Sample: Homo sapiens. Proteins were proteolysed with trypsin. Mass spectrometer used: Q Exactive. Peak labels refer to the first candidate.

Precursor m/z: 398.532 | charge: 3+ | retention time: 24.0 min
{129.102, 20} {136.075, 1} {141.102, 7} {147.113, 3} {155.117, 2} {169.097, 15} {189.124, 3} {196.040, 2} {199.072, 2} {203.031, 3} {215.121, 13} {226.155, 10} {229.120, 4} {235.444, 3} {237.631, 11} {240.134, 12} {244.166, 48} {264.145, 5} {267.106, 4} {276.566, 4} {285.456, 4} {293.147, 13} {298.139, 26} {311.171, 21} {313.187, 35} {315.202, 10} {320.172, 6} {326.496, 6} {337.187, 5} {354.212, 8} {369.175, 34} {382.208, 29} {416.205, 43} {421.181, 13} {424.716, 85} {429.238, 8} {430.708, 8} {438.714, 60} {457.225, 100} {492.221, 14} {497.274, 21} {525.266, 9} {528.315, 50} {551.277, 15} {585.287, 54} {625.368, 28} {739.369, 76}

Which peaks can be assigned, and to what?
189.124 (y2 +AV), 369.175 (y7^2+), 320.172 (b2 +RY), 457.225 (b3 +H), 229.120 (b3^2+), 585.287 (b4 +Q), 293.147 (b4^2+), 739.369 (b6 +PG), 438.714 (b7^2+ +H), 429.238 (a3), 421.181 (PGHE internal), 492.221 (PGHEA internal), 136.075 (Y immonium)

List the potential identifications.
RYHQPGHEAV (fairly high, 95%)

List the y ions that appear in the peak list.
y2 and y7.

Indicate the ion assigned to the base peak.
m/z 457.225: b3, the first 3 residues (RYH), charge 1+.